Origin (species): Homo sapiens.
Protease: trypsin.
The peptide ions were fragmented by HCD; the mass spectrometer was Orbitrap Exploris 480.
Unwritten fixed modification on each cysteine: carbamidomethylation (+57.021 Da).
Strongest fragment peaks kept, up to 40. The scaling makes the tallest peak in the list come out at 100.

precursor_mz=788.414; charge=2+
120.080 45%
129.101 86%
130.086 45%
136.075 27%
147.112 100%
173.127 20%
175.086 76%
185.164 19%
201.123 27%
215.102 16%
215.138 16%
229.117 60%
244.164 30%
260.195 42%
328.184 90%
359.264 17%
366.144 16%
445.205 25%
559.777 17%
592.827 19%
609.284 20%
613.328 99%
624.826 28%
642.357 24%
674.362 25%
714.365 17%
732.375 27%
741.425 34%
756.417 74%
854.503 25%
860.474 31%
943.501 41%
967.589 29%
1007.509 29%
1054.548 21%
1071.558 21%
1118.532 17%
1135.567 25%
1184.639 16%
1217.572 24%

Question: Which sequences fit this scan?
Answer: LDVLQM[+15.9949]KEEDVLK
Confidence: 99%
Other contenders: none

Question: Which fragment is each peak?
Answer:
- 147.112: y1
- 260.195: y2
- 359.264: y3
- 732.375: y6
- 860.474: y7
- 1007.509: y8
- 1135.567: y9
- 624.826: y10(2+)
- 674.362: y11(2+)
- 229.117: b2
- 328.184: b3
- 1217.572: b10
- 609.284: b10(2+)
- 129.101: y1-H2O
- 130.086: y1-NH3
- 714.365: y6-H2O
- 943.501: y8-CH4SO
- 1071.558: y9-CH4SO
- 1118.532: y9-NH3
- 559.777: y9-NH3(2+)
- 592.827: y10-CH4SO(2+)
- 642.357: y11-CH4SO(2+)
- 201.123: a2
- 756.417: p-CH4SO(2+)
- 215.102: int(DV)